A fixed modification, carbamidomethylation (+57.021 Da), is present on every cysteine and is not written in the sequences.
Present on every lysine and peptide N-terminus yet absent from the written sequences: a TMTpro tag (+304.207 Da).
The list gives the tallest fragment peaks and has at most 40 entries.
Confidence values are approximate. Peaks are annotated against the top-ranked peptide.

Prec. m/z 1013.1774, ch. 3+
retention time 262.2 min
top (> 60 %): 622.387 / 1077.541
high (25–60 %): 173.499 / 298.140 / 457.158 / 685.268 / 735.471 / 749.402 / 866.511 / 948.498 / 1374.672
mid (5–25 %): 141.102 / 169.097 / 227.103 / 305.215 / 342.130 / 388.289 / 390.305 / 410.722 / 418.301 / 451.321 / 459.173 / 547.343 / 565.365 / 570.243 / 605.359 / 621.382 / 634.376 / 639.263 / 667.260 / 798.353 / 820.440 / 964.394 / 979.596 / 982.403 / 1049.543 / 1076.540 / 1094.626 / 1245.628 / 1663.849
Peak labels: y1 at 451.321, y2 at 565.365, y3 at 622.387, y4 at 735.471, y5 at 866.511, y6 at 979.596, y7 at 1094.626, y12 at 1663.849, b1 at 418.301, b2 at 547.343, b3 at 634.376, b4 at 749.402, b5 at 820.440, b6 at 948.498, b7 at 1077.541, b9 at 1245.628, b10 at 1374.672, y3-NH3 at 605.359, a1 at 390.305, a7 at 1049.543, internal PA-CO at 141.102, internal PA at 169.097, internal EP at 227.103, internal EPA at 298.140, internal PED at 342.130, internal PEDD at 457.158, internal DDLD at 459.173, internal PEDDL at 570.243, internal PAEPED at 639.263, internal PEDDLD at 685.268, whole tag at 305.215
Match: IESDAQEPAEPEDDLDIMLGNK
Match probability: 99%
PTMs: only the fixed ones | Calculated monoisotopic mass: 3036.5095 Da | Share of listed intensity explained: 85% | Cleavages seen: 16 of 21 | From protein: Eukaryotic translation initiation factor 2 subunit 2 (Eif2s2, Q99L45) | Position in protein: 103-124 | Protein's organism: Mus musculus

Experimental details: Origin (species): Mus musculus. Digestion: trypsin. Fragmentation: HCD; instrument: Orbitrap Fusion.